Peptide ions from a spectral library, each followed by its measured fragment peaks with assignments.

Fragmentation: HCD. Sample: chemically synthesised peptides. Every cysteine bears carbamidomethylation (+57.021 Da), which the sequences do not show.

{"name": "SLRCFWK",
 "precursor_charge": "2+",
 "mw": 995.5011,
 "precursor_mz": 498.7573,
 "peakList": {"120.081": [1.56, "immonium F"], "129.102": [40.12, "y1-18"], "130.065": 1.86, "130.086": [17.31, "y1-17"], "147.113": [56.76, "y1"], "159.092": [20.43, "immonium W"], "173.128": [13.71, "a2"], "187.087": 3.72, "201.123": [6.61, "b2"], "288.170": 2.25, "298.155": 2.89, "315.181": [4.04, "y2-18"], "316.165": [4.08, "y2-17"], "318.667": 10.74, "332.667": [1.24, "b5^2"], "333.192": [22.03, "y2"], "334.154": [1.14, "FW internal"], "351.682": 1.21, "357.226": [5.71, "b3"], "398.700": [3.22, "y5^2"], "403.193": 2.08, "411.707": 49.67, "416.699": [1.25, "b6-18^2"], "425.704": [22.15, "b6^2"], "434.227": 1.67, "453.250": 9.42, "454.247": 1.75, "455.241": [2.10, "y6^2"], "463.256": 4.97, "466.234": 3.05, "469.254": 4.86, "470.226": 3.15, "475.239": 8.47, "477.748": 1.21, "480.262": [3.11, "y3"], "481.241": 3.00, "483.752": 6.68, "489.231": 2.18, "489.266": 2.10, "489.751": [15.03, "precursor-18^2"], "490.245": [23.17, "precursor-17^2"], "491.255": 1.27, "495.612": 1.48, "501.889": 1.38, "517.251": [5.43, "b4"], "573.323": 1.34, "636.326": [7.41, "a5"], "640.293": [5.98, "y4"], "646.609": 1.22, "647.290": 1.46, "650.291": [3.98, "RCFW internal"], "653.048": 1.15, "664.323": [53.40, "b5"], "681.354": 1.29, "682.345": 1.14, "721.348": 3.01, "778.380": 1.37, "779.364": [6.37, "y5-17"], "796.397": [5.68, "y5"], "807.420": 1.23, "822.409": [14.50, "a6"], "850.403": [100.00, "b6"], "867.436": 4.52, "868.414": 16.84}}
Assignment confidence: 0.99

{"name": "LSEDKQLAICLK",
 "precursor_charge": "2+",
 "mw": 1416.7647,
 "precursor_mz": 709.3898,
 "peakList": {"102.054": [6.22, "immonium E"], "129.102": [100.00, "y1-18"], "130.086": [28.37, "y1-17"], "133.043": [33.18, "immonium C(cam)"], "147.113": [44.07, "y1"], "155.118": 8.99, "173.129": [26.98, "a2"], "183.113": [16.37, "b2-18"], "185.128": [6.73, "LA internal"], "189.087": [8.94, "SE-28 internal"], "199.071": [6.57, "SE-18 internal"], "201.123": [24.22, "b2"], "209.091": 5.51, "217.082": [13.76, "SE internal"], "222.123": 6.10, "226.119": 27.42, "242.149": [15.47, "QL internal"], "242.186": [6.52, "y2-18"], "244.129": [27.25, "DK internal"], "246.127": [37.08, "IC-28 internal"], "260.196": [41.31, "y2"], "274.122": [27.61, "IC internal"], "298.212": [5.31, "LAI internal"], "312.155": [12.25, "b3-18"], "313.186": [14.71, "QLA internal"], "332.108": [17.80, "SED internal"], "337.150": 9.25, "345.158": [21.44, "AIC internal"], "355.161": 9.29, "367.236": 9.05, "372.189": [7.42, "DKQ internal"], "381.250": 6.19, "403.201": [6.27, "y3-17"], "409.245": 7.29, "420.227": [97.02, "y3"], "426.270": [7.09, "QLAI internal"], "445.191": [11.79, "b4"], "458.243": [12.93, "LAIC internal"], "483.219": 6.82, "485.273": [5.74, "DKQL internal"], "487.296": [7.40, "y8^2"], "533.311": [36.60, "y4"], "554.367": 7.56, "556.307": 5.35, "570.246": 6.85, "573.289": [7.48, "b5"], "588.264": 8.69, "604.349": [51.42, "y5"], "652.847": [15.44, "y11^2"], "669.391": 6.01, "683.334": [21.90, "b6-18"], "701.345": [28.64, "b6"], "717.432": [48.71, "y6"], "772.383": 15.00, "814.434": [12.71, "b7"], "827.489": 11.07, "828.465": [29.03, "y7-17"], "845.493": [27.54, "y7"], "867.453": [7.49, "b8-18"], "885.469": [28.93, "b8"], "973.583": [13.93, "y8"], "998.542": [10.31, "b9"], "1088.611": [14.65, "y9"], "1217.661": [6.32, "y10"]}}
Assignment confidence: 0.99

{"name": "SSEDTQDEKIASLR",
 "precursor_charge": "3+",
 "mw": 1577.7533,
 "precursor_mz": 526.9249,
 "peakList": {"101.071": [11.75, "immonium Q"], "102.055": [32.69, "immonium E"], "110.071": 18.75, "112.076": 5.90, "119.082": 6.19, "120.081": 8.50, "129.066": 30.49, "129.102": 59.08, "130.086": 8.86, "136.076": 13.28, "140.071": 11.14, "147.077": [55.32, "a2"], "147.113": 16.13, "156.076": 6.94, "157.061": [12.49, "b2-18"], "171.076": 10.70, "175.071": [29.96, "b2"], "175.119": [37.94, "y1"], "183.149": 7.68, "185.093": 7.84, "189.086": [25.02, "SE-28 internal"], "197.128": 10.21, "199.071": [16.38, "SE-18 internal"], "217.082": [25.22, "SE internal"], "227.066": [13.94, "ED-18 internal"], "230.113": [11.66, "TQ internal"], "231.096": 6.68, "240.134": [16.99, "EK-18 internal"], "244.092": [8.09, "QD internal"], "245.077": [13.24, "ED internal"], "258.146": [5.89, "EK internal"], "268.129": 18.70, "286.103": [10.25, "b3-18"], "288.203": [8.06, "y2"], "327.129": [11.32, "DTQ-18 internal"], "328.115": 15.05, "344.232": [5.87, "y6^2"], "345.141": [14.65, "DTQ internal"], "375.235": [24.39, "y3"], "399.747": [9.54, "y7-18^2"], "408.750": [6.20, "y7^2"], "442.209": 6.79, "446.272": [100.00, "y4"], "460.169": [6.32, "DTQD internal"], "466.262": [9.70, "y8^2"], "521.286": [11.96, "y9-18^2"], "521.781": [23.39, "y9-17^2"], "530.294": [11.08, "y9^2"], "559.356": [78.12, "y5"], "571.812": [6.04, "y10-18^2"], "580.818": [37.55, "y10^2"], "629.329": [15.01, "y11-18^2"], "630.323": 7.11, "638.329": [34.86, "y11^2"], "685.346": 6.73, "687.451": [37.74, "y6"], "693.849": [17.00, "y12-18^2"], "702.849": [17.83, "y12^2"], "746.868": 6.50, "816.491": [43.58, "y7"], "913.503": [6.83, "y8-18"], "931.520": [68.75, "y8"], "1042.551": [9.80, "y9-17"], "1059.572": [16.09, "y9"]}}
Assignment confidence: 0.99

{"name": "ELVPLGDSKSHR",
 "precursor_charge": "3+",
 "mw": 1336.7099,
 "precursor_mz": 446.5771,
 "peakList": {"110.071": [13.77, "immonium H"], "129.066": 2.12, "129.102": 9.86, "136.076": 5.99, "169.134": [3.13, "VP-28 internal"], "175.119": [21.62, "y1"], "183.149": [50.78, "PL-28 internal"], "197.128": [16.63, "VP internal"], "207.112": 1.97, "211.144": [15.42, "PL internal"], "215.139": [48.24, "a2"], "225.123": [9.27, "b2-18"], "243.134": [25.42, "b2"], "268.165": [4.75, "PLG internal"], "273.119": 1.55, "286.139": [1.70, "LGD internal"], "296.196": 4.00, "298.667": [1.97, "y5-18^2"], "307.672": [23.36, "y5^2"], "312.178": [4.77, "y2"], "324.192": [1.48, "b3-18"], "326.842": 2.29, "332.845": [20.48, "y9^3"], "349.683": 3.27, "365.186": [2.63, "y6^2"], "375.205": 4.09, "381.196": [1.50, "y3-18"], "383.192": [16.65, "PLGD internal"], "384.689": [2.83, "y7-18^2"], "389.203": 3.96, "393.696": [31.86, "y7^2"], "399.210": [24.28, "y3"], "416.225": 2.50, "441.232": [3.81, "y8-18^2"], "442.223": 2.24, "450.238": [43.65, "y8^2"], "455.232": 3.45, "470.224": [2.00, "PLGDS internal"], "481.249": 2.14, "489.761": [5.34, "y9-18^2"], "490.261": 12.72, "490.755": 1.81, "498.765": [100.00, "y9^2"], "527.255": 6.36, "527.312": 2.85, "528.241": 1.94, "548.299": [8.44, "y10^2"], "561.298": 14.64, "598.320": [2.26, "PLGDSK internal"], "612.350": 9.14, "614.337": [24.28, "y5"], "635.309": 2.02, "640.342": 11.35, "658.367": 2.38, "698.357": 3.81, "729.368": [7.82, "y6"], "768.378": [3.14, "y7-18"], "769.364": [3.67, "y7-17"], "786.385": [65.04, "y7"], "822.410": 2.19, "882.449": [1.89, "y8-17"], "899.470": [24.88, "y8"], "909.461": 1.73, "996.518": [2.45, "y9"]}}
Assignment confidence: 0.99

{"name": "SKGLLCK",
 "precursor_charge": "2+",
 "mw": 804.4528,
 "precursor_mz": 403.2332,
 "peakList": {"112.075": 2.86, "120.080": 4.91, "128.107": 10.36, "129.102": [89.62, "y1-18"], "129.107": 3.09, "130.086": [6.03, "y1-17"], "136.075": 2.34, "140.070": 3.22, "143.118": [6.35, "GL-28 internal"], "147.113": [13.61, "y1"], "156.101": 3.41, "171.113": [6.63, "GL internal"], "173.128": 1.74, "175.119": 5.25, "187.143": 2.37, "198.123": [4.00, "b2-18"], "199.107": [4.48, "b2-17"], "216.134": [24.77, "b2"], "234.144": 1.77, "284.195": [3.11, "GLL internal"], "289.132": [2.93, "y2-18"], "301.222": 1.82, "307.143": [15.98, "y2"], "318.694": 2.13, "323.908": 5.93, "324.908": 8.99, "324.946": 2.58, "325.189": 11.86, "325.905": 7.01, "327.202": 1.85, "342.918": 2.80, "347.202": 1.87, "351.204": [5.60, "y6-17^2"], "357.730": 1.83, "358.243": 1.78, "359.717": [16.83, "y6^2"], "368.195": 2.15, "371.727": 5.37, "374.242": 4.40, "374.744": 12.15, "376.709": 3.15, "385.715": 3.98, "393.726": 4.38, "394.222": 7.07, "394.720": [8.42, "precursor-17^2"], "408.190": 5.70, "420.227": [9.77, "y3"], "439.843": 4.37, "444.227": [3.50, "GLLC internal"], "459.290": 2.89, "499.322": [3.27, "b5"], "529.320": 2.21, "533.311": [5.28, "y4"], "536.285": 9.80, "546.289": 1.94, "590.332": [100.00, "y5"], "618.371": 4.76, "636.382": 9.81, "647.354": 1.75, "648.362": 5.18, "649.369": 16.94, "659.351": [2.74, "b6"], "677.366": 2.11, "693.391": 3.39}}
Assignment confidence: 0.99